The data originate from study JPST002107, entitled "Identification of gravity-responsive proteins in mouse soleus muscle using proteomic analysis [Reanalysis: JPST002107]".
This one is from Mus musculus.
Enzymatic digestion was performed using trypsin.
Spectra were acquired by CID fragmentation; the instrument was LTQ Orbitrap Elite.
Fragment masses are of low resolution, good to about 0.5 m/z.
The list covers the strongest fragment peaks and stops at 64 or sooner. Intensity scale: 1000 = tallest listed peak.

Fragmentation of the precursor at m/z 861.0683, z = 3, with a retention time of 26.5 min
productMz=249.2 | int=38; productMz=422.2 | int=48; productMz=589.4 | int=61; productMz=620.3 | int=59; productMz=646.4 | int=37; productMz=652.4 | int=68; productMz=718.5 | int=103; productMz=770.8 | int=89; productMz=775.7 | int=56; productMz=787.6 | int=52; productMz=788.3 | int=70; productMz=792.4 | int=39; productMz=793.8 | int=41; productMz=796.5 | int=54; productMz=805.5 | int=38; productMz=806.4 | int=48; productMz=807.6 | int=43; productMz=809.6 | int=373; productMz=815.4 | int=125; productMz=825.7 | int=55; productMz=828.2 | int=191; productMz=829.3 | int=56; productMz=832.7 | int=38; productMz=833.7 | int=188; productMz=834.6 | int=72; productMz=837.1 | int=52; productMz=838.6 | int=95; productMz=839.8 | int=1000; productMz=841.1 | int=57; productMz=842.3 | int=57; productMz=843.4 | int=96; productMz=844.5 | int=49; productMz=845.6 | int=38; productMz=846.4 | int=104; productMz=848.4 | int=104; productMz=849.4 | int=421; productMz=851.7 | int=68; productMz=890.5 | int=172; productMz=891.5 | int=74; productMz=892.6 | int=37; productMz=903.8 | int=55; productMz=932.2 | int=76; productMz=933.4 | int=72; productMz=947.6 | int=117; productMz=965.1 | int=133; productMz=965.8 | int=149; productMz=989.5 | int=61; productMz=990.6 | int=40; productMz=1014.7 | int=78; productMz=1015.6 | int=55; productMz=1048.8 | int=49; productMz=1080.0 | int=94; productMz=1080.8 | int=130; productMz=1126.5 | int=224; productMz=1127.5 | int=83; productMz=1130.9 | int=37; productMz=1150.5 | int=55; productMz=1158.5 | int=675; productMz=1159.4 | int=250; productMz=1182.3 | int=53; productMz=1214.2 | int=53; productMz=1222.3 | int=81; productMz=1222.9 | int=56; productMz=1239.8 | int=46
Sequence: HQGVMVGM(ox)GQK(cm)DSYVGDEAQSKR, probability 0.70; or another sequence or form, probability 0.30
Identified fragments: 249.2 = b2-17, 422.2 = b4, 589.4 = y5, 620.3 = y11^2, 652.4 = b6, 718.5 = y6, 770.8 = y13^2, 809.6 = y22-18^3, 815.4 = y7-18 or y22^3, 833.7 = y7, 834.6 = y7+i, 846.4 = b15^2, 890.5 = y8, 891.5 = y8+i, 965.8 = y17^2, 989.5 = y9, 990.6 = y9+i, 1080.8 = y19^2, 1158.5 = y21^2, 1222.9 = y22^2, 1239.8 = y11